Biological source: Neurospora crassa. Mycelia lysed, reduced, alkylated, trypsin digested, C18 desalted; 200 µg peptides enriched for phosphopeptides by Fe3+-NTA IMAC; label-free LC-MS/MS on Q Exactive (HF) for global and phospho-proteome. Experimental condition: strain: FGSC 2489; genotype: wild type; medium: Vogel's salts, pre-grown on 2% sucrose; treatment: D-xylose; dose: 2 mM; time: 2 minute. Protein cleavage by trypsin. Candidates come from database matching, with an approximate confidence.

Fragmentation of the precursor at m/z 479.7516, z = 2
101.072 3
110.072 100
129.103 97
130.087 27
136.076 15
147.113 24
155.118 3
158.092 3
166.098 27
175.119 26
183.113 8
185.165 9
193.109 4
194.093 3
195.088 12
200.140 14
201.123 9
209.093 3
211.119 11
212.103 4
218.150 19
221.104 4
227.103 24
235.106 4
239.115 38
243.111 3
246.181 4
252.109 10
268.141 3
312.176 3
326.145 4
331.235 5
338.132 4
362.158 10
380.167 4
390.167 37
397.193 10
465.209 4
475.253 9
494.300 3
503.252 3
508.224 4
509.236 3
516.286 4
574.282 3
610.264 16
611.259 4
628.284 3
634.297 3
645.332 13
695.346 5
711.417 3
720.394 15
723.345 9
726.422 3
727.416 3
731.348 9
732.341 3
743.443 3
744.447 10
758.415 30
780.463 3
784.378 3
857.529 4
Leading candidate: HTPEYIAK 0.99
Elemental formula: C44H67N11O13
Theoretical neutral mass: 957.4920 Da
Explained intensity: 63%
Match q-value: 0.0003
Species: Neurospora crassa
Stretches of unproven order: H1-T2
Labelled peaks: Imm-H = 110.072 | y1-18 = 129.103 | y1-17 = 130.087 | Imm-Y = 136.076 | y1 = 147.113 | y2-18 = 200.140 | y2-17 = 201.123 | internal PE-18 = 209.093 | a2 = 211.119 | y2 = 218.150 | b2-18 = 221.104 | internal PE = 227.103 | b2 = 239.115 | y5^2 = 312.176 | y3 = 331.235 | internal PEY = 390.167 | b4 = 465.209 | y4 = 494.300 | internal PEYI = 503.252 | b5-18 = 610.264 | b5 = 628.284 | y6 = 720.394 | b6-18 = 723.345